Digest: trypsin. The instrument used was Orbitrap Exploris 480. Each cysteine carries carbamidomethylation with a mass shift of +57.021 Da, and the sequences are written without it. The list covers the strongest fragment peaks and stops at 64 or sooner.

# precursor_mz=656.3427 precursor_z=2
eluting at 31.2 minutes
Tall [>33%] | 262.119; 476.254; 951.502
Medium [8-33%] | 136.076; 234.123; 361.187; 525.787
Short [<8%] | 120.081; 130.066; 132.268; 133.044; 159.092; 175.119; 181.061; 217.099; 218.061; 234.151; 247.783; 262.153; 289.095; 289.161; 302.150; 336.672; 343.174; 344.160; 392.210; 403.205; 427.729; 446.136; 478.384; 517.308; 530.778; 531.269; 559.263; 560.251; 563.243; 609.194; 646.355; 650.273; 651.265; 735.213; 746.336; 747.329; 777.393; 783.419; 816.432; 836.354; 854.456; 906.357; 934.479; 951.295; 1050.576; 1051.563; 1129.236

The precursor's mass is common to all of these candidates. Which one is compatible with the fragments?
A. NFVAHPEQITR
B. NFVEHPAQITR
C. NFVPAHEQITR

C, namely NFVPAHEQITR. Series b and y, matched ions: 9 for A, 8 for B and 13 for C.

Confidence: very strong, 99%
Peaks accounted for: F immonium (120.081); y1 (175.119); a2 (234.123); b2 (262.119); b3-H2O (343.174); b3-NH3 (344.160); b3 (361.187); y6 2+ (392.210); y7 2+ (427.729); y8 2+ (476.254); y4 (517.308); y9 2+ (525.787); y5 (646.355); y6 (783.419); y7 (854.456); y8-NH3 (934.479); y8 (951.502); y9 (1050.576)